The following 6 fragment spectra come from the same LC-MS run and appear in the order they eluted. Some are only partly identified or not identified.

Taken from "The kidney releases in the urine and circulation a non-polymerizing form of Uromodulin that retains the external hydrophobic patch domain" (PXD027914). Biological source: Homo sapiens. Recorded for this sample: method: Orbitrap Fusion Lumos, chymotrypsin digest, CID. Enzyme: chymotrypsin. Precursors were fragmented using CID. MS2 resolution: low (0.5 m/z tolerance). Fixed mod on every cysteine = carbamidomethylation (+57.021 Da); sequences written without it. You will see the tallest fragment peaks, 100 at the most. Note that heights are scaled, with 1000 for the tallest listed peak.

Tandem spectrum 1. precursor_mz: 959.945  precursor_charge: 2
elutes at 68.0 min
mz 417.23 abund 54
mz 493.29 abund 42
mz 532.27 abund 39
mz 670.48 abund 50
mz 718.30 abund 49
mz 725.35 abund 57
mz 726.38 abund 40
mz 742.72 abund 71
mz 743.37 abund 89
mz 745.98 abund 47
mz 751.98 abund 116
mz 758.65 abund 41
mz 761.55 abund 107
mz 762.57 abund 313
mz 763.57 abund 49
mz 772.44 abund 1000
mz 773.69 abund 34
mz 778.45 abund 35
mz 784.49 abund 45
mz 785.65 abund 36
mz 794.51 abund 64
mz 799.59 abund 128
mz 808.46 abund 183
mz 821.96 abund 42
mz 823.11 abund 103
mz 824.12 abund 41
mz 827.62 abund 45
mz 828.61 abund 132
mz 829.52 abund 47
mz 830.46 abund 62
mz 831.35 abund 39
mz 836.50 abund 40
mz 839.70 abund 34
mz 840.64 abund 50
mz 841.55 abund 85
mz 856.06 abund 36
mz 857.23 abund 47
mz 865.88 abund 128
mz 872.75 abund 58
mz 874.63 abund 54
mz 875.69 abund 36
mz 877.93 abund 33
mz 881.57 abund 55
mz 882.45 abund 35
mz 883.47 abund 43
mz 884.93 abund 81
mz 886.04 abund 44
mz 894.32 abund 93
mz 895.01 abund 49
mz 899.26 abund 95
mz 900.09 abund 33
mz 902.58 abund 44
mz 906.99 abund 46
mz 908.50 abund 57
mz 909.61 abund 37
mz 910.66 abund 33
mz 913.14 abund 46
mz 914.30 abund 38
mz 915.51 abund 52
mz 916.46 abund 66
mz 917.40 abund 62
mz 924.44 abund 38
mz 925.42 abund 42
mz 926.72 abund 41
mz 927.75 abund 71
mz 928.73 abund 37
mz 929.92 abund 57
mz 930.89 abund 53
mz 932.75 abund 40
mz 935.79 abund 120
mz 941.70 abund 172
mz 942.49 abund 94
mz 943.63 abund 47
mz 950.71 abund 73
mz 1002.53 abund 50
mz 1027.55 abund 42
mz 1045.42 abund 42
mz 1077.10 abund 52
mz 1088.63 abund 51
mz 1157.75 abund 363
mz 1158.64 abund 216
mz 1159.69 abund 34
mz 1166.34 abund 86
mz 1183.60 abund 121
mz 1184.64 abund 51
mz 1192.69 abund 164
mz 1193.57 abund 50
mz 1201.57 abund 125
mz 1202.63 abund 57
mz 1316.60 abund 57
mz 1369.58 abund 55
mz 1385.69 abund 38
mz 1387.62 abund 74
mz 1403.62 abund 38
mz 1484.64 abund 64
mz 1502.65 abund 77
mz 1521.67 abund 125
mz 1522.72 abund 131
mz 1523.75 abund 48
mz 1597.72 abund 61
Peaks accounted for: 417.23 is y4, 532.27 is y5, 718.30 is y7, 1002.53 is y10, 1385.69 is y13, 761.55 is b6, 1045.42 is b8, 1201.57 is b10, 1316.60 is b11, 1387.62 is b12, 1502.65 is b13, 751.98 is b13++, 808.46 is b14++, 865.88 is b15++, 743.37 is b6-H2O, 899.26 is b7-H2O, 1027.55 is b8-H2O, 1183.60 is b10-H2O, 1369.58 is b12-H2O, 1484.64 is b13-H2O, 1597.72 is b14-H2O, 799.59 is b14-H2O++ or y8-H2O, 900.09 is b7-H2O iso1, 1202.63 is b10 iso1
Proposed peptides:
#1 EM(ox)EQNLRQGVDADIN(deam)GL (98%)

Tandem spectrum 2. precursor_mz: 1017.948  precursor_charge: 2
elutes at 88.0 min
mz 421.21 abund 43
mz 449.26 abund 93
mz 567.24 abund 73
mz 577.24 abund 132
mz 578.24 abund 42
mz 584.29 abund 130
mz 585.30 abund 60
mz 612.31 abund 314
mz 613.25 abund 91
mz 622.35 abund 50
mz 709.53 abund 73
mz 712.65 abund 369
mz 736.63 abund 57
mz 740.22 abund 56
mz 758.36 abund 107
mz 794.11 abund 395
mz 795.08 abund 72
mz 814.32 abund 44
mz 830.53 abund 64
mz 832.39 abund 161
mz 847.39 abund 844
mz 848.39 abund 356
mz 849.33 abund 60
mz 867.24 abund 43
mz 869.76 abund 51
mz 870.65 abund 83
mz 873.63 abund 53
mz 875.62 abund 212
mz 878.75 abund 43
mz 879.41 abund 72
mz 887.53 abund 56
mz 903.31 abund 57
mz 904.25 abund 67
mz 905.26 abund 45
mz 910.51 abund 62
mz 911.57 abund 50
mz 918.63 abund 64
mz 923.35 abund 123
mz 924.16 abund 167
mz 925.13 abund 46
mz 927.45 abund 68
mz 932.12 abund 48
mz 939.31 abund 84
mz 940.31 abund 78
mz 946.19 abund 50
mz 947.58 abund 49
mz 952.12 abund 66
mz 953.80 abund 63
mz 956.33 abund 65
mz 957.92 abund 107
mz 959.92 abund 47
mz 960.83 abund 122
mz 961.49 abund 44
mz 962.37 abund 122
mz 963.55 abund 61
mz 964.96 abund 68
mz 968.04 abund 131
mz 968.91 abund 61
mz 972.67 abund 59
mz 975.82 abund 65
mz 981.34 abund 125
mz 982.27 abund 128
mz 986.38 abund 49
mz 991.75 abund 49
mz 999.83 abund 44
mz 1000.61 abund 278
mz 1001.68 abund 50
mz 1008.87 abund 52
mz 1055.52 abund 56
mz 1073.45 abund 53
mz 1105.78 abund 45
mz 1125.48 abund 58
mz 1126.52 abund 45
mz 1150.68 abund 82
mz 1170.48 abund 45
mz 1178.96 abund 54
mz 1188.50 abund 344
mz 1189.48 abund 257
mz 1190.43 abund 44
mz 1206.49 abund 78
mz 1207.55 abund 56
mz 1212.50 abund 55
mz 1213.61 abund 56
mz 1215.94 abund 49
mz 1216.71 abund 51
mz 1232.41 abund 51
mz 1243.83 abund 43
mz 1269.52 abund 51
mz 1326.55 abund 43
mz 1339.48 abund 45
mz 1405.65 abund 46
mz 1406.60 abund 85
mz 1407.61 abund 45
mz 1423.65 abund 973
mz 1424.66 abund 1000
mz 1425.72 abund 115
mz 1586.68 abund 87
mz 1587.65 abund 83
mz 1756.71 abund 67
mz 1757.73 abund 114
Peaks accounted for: 847.39 is y7, 962.37 is y8, 1125.48 is y9, 1212.50 is y10, 1269.52 is y11, 1326.55 is y12, 1423.65 is y13, 712.65 is y13++, 1586.68 is y14, 794.11 is y14++, 875.62 is y15++, 960.83 is y17++, 449.26 is b4, 612.31 is b5, 910.51 is b9, 1073.45 is b10, 1188.50 is b11, 1756.71 is b16, 577.24 is y5-NH3, 1405.65 is y13-H2O, 1406.60 is y13-NH3, 1055.52 is b10-H2O, 1170.48 is b11-H2O, 1424.66 is b13-NH3, 421.21 is a4, 584.29 is a5, 578.24 is y5-NH3 iso1, 613.25 is b5 iso1, 848.39 is y7 iso1, 963.55 is y8 iso1, 1126.52 is y9 iso1, 1189.48 is b11 iso1, 1407.61 is y13-NH3 iso1, 1425.72 is b13-NH3 iso1, 1587.65 is y14 iso1
Proposed peptides:
#1 N(deam)GIYYPGGSYDPRNNSPY (90%)

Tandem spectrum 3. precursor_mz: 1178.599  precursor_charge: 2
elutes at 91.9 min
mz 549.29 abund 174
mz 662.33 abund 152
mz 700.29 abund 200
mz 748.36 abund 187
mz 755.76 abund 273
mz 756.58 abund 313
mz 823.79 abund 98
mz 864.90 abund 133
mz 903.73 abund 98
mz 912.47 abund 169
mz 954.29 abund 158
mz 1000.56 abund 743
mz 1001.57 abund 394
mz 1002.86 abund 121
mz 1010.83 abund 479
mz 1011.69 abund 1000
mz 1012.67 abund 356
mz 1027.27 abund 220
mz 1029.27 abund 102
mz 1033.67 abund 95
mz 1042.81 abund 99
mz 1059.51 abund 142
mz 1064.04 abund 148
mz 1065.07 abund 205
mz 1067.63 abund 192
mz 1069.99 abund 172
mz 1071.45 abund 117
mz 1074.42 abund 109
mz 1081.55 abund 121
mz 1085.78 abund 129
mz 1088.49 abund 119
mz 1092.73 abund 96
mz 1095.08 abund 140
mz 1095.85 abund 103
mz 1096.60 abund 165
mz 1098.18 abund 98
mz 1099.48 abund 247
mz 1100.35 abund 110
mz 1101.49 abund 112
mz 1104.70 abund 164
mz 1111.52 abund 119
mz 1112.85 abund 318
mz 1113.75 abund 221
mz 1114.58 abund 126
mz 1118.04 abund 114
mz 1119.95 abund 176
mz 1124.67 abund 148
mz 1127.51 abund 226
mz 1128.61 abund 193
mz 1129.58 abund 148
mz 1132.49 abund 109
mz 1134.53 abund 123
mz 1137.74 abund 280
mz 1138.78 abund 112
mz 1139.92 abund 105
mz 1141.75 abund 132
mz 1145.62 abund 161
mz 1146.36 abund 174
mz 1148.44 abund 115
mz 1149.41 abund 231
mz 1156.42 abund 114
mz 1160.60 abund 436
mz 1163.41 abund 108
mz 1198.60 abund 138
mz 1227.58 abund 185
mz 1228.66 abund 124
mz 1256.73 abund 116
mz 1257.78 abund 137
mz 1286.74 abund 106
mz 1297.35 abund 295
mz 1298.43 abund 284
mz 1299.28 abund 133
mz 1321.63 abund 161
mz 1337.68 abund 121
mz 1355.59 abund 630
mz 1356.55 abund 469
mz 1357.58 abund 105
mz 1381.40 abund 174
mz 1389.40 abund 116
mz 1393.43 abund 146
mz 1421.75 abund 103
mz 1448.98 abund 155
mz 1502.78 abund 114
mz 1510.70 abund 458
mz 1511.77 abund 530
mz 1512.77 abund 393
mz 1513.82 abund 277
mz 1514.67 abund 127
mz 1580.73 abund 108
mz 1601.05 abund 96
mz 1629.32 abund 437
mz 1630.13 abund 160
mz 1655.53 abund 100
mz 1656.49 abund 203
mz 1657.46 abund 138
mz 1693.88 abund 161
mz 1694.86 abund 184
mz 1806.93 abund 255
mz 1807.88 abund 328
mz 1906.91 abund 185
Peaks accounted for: 549.29 is y5, 662.33 is y6, 1000.56 is y9, 1256.73 is y11, 1029.27 is y18++, 1099.48 is b10, 1227.58 is b11, 1355.59 is b12, 1580.73 is b14, 1693.88 is b15, 1806.93 is b16, 1112.85 is b20++, 1081.55 is b10-H2O, 1337.68 is b12-H2O, 1001.57 is y9 iso1, 1100.35 is b10 iso1, 1228.66 is b11 iso1, 1356.55 is b12 iso1, 1694.86 is b15 iso1, 1807.88 is b16 iso1
Proposed peptides:
#1 GLQVAEDQEEKQPQLIVM(ox)GNL with an M+1 precursor (99%)

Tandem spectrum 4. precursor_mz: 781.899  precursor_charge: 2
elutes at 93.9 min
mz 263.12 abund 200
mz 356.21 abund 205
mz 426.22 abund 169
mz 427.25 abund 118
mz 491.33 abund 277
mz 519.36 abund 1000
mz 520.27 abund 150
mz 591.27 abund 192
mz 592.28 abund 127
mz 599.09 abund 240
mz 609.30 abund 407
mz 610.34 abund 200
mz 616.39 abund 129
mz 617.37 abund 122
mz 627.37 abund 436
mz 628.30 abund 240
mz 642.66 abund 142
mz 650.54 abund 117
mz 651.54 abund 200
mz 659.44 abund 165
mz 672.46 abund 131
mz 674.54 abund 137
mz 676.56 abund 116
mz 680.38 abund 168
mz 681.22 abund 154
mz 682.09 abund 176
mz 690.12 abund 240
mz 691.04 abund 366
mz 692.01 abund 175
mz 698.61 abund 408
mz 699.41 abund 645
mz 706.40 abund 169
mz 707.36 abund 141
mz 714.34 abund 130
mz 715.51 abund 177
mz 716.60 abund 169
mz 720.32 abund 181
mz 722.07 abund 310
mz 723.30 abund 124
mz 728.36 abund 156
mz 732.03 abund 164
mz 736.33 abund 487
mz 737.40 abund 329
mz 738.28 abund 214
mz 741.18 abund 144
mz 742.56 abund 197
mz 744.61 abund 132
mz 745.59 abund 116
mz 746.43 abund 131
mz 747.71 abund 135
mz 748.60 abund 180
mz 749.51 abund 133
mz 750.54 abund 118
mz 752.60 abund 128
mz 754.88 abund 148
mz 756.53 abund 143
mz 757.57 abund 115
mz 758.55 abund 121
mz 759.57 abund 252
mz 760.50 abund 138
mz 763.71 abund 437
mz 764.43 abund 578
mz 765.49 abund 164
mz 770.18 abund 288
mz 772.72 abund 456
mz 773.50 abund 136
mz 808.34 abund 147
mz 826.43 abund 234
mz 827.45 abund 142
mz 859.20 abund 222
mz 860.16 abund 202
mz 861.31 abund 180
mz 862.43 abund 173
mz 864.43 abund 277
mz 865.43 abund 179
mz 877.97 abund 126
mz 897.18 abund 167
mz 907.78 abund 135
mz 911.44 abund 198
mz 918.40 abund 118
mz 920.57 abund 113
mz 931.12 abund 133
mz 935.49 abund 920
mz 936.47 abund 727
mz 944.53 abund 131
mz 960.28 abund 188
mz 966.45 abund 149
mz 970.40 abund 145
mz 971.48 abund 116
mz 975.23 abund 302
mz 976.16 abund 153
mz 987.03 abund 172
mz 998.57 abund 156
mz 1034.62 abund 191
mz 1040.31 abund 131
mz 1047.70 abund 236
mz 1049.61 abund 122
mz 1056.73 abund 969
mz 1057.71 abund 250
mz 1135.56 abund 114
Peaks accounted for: 736.33 is y7, 864.43 is y8, 935.49 is y9, 1034.62 is y10, 1135.56 is y11, 427.25 is b4, 627.37 is b6, 826.43 is b8, 609.30 is b6-H2O, 680.38 is b7-H2O, 772.72 is precursor-H2O++, 610.34 is b6-H2O iso1, 827.45 is b8 iso1
Proposed peptides:
#1 SIPETVAQGSGQQLF with an M+1 precursor (90%)

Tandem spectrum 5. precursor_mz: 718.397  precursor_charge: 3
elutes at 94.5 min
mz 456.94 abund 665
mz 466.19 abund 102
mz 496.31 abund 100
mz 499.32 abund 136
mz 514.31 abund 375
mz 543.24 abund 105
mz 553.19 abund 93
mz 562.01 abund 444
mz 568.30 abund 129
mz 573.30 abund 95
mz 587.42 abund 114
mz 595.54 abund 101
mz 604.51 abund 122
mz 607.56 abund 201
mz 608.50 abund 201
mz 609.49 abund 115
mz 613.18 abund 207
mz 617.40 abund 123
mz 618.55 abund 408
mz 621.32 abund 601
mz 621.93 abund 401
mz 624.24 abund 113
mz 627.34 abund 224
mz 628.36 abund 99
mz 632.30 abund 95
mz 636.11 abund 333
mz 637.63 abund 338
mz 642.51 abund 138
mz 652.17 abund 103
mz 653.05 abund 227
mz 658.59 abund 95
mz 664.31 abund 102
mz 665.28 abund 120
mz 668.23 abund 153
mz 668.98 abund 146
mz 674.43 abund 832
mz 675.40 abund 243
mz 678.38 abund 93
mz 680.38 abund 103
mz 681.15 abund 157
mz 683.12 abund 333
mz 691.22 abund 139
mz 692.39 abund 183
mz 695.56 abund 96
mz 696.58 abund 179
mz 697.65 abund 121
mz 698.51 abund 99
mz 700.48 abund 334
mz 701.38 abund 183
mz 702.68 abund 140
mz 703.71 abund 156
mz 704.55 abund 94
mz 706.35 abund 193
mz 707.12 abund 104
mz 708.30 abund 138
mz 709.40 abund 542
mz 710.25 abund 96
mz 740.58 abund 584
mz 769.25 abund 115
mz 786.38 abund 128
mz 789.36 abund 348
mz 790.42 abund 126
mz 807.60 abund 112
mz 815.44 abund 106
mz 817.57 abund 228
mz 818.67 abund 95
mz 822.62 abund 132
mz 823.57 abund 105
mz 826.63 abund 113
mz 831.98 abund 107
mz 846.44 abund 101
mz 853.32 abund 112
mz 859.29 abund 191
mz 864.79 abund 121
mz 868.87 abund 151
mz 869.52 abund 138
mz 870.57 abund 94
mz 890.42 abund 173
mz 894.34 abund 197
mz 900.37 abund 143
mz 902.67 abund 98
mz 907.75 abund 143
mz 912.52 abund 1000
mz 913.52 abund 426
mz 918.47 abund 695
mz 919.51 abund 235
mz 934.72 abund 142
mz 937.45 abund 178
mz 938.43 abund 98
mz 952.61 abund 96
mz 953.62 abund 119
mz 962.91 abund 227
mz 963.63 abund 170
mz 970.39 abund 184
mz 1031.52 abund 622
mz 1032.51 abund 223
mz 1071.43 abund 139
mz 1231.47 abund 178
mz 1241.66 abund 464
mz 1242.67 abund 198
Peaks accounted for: 573.30 is y5, 674.43 is y6, 789.36 is y7, 918.47 is y8, 1031.52 is y9, 1241.66 is y11, 621.32 is y11++, 499.32 is b4, 627.34 is b5, 912.52 is b8, 456.94 is b8++, 562.01 is b10++, 618.55 is b11++, 683.12 is b12++, 740.58 is b13++, 934.72 is b16++, 628.36 is b5 iso1, 675.40 is y6 iso1, 790.42 is y7 iso1, 913.52 is b8 iso1, 919.51 is y8 iso1, 1032.51 is y9 iso1, 1242.67 is y11 iso1
Proposed peptides:
#1 TQRIKIGDPLLEDTRMGPL (99%)

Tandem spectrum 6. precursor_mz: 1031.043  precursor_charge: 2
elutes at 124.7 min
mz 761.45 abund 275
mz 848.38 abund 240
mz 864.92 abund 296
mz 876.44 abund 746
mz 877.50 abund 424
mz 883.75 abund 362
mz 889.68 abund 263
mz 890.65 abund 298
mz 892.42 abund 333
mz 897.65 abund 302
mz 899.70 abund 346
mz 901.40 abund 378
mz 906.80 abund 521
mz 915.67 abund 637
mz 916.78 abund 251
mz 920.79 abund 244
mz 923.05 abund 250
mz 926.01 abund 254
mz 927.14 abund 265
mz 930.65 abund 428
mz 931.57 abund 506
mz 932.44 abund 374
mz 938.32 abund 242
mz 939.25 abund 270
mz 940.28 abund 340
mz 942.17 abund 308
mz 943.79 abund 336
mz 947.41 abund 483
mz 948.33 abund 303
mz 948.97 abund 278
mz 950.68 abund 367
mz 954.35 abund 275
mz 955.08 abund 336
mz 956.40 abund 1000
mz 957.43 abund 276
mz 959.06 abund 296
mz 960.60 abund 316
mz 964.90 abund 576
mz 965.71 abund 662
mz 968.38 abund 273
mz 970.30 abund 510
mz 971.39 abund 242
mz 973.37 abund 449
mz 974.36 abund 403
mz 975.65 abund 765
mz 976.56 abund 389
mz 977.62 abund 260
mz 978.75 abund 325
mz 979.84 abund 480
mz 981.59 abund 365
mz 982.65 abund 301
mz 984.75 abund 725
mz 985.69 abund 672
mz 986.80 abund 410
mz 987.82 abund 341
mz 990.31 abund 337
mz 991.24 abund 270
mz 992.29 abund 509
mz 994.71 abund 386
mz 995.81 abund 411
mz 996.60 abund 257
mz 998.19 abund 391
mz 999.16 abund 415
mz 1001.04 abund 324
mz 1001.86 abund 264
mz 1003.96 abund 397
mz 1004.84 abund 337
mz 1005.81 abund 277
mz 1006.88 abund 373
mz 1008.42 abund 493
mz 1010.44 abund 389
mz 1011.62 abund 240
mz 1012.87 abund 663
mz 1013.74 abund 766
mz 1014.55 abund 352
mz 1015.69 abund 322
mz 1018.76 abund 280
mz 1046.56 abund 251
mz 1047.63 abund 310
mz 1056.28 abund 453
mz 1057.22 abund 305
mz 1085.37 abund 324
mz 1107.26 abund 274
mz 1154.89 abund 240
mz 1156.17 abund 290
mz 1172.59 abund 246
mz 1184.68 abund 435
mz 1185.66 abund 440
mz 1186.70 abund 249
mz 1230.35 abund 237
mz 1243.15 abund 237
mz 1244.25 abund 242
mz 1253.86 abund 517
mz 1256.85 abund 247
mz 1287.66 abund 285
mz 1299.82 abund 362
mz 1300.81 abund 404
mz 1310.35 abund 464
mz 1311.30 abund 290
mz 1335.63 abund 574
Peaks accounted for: 876.44 is y8, 975.65 is y9, 1046.56 is y10, 901.40 is b9, 1184.68 is b12, 877.50 is y8 iso1, 976.56 is y9 iso1
Proposed peptides:
#1 SDSILGEQALAVTDDKVSVL with an M+1 precursor (45%)